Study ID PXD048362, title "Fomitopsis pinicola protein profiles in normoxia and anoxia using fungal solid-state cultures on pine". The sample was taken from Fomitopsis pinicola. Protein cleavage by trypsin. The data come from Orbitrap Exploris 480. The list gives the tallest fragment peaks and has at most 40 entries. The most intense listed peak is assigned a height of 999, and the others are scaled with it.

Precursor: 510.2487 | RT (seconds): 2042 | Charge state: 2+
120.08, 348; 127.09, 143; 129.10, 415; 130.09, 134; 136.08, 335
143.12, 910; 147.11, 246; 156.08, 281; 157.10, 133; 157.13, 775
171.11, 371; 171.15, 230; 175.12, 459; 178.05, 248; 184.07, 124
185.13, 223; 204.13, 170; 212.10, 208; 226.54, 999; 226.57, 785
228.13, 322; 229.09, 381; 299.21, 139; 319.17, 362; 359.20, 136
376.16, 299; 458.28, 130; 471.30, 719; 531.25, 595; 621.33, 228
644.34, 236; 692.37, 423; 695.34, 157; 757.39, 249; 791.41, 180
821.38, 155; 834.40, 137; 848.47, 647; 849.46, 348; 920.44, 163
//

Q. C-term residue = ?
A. It is arginine (R).

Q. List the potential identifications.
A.
1. NNFLPDSGR - 0.99

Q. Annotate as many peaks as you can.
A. 120.08 = F immonium, 175.12 = y1, 229.09 = b2, 319.17 = y3, 376.16 = b3, 531.25 = y5, 644.34 = y6, 791.41 = y7
Another precursor seems to contribute: AVGVAYVPSR (2+), giving 171.11 = b2, 228.13 = b3, 359.20 = y3, 458.28 = y4, 692.37 = y6, 848.47 = y8